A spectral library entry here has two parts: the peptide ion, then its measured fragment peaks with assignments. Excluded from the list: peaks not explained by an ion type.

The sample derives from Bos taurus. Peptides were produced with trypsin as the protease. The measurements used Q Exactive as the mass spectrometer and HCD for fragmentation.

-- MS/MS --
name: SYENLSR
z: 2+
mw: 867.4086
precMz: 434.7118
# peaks
[175.119]=291 (y1)
[223.108]=1000 (a2)
[251.102]=110 (b2)
[262.151]=464 (y2)
[375.236]=120 (y3)
[489.279]=180 (y4)
[600.315]=84 (y5-H2O)
[618.320]=629 (y5)
Estimated confidence: 0.99